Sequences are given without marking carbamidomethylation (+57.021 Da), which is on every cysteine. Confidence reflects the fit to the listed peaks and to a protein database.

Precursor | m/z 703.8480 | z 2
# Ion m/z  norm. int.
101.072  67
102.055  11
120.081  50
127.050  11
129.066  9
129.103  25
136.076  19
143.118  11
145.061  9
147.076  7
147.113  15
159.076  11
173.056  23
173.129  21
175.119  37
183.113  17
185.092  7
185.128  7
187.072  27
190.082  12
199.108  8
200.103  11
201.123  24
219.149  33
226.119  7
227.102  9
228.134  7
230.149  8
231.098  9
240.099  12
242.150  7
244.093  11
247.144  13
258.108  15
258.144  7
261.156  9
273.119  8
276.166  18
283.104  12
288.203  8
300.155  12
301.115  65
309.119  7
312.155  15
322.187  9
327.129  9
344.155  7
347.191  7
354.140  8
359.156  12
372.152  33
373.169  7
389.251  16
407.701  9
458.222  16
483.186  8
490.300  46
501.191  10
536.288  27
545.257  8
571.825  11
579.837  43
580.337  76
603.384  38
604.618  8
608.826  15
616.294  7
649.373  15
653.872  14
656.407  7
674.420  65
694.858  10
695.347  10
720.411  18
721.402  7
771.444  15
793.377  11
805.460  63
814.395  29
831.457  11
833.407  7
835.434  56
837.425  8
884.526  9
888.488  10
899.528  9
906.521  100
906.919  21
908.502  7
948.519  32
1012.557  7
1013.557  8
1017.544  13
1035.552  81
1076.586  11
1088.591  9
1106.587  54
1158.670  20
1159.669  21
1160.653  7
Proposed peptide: GDQAETMALTLTR - 0.90
PTMs: none
Chemical formula: C57H99N17O22S
Backbone bonds with an ion: 11 of 12
Neutral mass: 1405.681 Da
Order not fixed by the main ion series: G1-D2
Explained peaks: [(175.119, "y1"), (276.166, "y2"), (389.251, "y3"), (490.300, "y4"), (603.384, "y5"), (674.420, "y6"), (805.460, "y7"), (1035.552, "y9"), (1106.587, "y10"), (173.056, "b2"), (301.115, "b3"), (372.152, "b4"), (501.191, "b5"), (656.407, "y6-H2O"), (1017.544, "y9-H2O"), (608.826, "y11-H2O++"), (283.104, "b3-H2O"), (354.140, "b4-H2O"), (483.186, "b5-H2O"), (145.061, "a2"), (273.119, "a3"), (344.155, "a4"), (101.072, "immonium Q"), (102.055, "immonium E")]

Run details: Recorded for this sample: organism: Synechococcus; treatment: cyanophage infection. Protease: trypsin. Fragment spectra were generated by HCD and measured on Q Exactive.